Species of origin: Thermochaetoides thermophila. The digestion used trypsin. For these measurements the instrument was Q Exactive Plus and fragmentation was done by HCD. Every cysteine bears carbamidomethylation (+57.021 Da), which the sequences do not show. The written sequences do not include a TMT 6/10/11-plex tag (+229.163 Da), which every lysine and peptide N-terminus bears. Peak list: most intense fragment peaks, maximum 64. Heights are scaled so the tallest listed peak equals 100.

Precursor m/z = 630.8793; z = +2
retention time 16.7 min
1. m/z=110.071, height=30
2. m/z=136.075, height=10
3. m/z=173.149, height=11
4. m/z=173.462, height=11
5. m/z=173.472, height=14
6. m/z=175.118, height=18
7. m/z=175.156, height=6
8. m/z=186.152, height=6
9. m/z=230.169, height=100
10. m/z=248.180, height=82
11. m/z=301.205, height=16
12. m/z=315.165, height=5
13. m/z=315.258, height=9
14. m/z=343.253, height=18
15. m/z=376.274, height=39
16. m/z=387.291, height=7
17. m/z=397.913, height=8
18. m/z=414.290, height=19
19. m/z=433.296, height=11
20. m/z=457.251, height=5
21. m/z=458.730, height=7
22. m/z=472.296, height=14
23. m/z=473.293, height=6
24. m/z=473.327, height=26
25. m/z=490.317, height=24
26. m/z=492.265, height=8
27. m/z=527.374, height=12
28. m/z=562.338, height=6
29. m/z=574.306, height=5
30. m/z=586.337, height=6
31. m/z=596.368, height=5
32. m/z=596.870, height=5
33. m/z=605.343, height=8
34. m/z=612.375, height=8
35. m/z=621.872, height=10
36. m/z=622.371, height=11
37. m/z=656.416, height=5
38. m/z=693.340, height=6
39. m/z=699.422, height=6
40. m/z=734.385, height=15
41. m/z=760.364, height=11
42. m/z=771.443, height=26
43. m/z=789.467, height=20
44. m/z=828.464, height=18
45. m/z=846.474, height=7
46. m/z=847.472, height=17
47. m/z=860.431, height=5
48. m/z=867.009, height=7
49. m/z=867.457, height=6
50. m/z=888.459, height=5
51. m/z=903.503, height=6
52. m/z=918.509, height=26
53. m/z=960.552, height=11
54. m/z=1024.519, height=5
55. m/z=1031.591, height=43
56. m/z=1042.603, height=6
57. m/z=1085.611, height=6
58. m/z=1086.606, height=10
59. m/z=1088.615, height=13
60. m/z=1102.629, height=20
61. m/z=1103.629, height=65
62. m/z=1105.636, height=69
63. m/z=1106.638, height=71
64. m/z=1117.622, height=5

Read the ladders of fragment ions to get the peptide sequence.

The precursor ion at m/z 630.8793 carries charge 2+, so its neutral mass is 1259.744 Da.

Start at 19.018 (water plus a proton) and follow the y series from the C-terminus:
y1 376.274: +357.256 = K(+229.16)
y2 490.317: +114.043 = N
y3 605.343: +115.026 = possibly D
y4 734.385: +129.042 = E
y5 847.472: +113.087 = L/I
y6 960.552: +113.080 = L/I
Subtracting the last y ion from MH+: 300.20 = A with the terminal +229.16

Reading from the N-terminal end, the b series starts at a proton (1.007):
b1 301.205: +300.198 = A with the terminal +229.16
b2 414.290: +113.085 = L/I
b3 527.374: +113.084 = L/I
b4 656.416: +129.042 = E
b5 771.443: +115.027 = possibly D
End of the b ladder to MH+ - H2O: 471.30 = a gap, perhaps K(+229.16) + N

What the steps support is ALLE[gap 115.027]NK; they leave the rest open. Mass does not tell L from I, so L stands for either.

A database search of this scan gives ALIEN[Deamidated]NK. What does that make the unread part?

The gap of 115.027 is N[Deamidated], calculated 115.027.
Whole peptide: calculated 1259.749 Da, measured 1259.744.

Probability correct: 99%
What each peak is: 230.169 whole tag | 376.274 y1 | 771.443 b5 | 490.317 y2 | 414.290 b2 | 847.472 y5 | 301.205 b1 | 734.385 y4 | 527.374 b3 | 622.371 precursor-NH3++ | 960.552 y6 | 621.872 precursor-H2O++ | 605.343 y3 | 473.293 y2-NH3 | 656.416 b4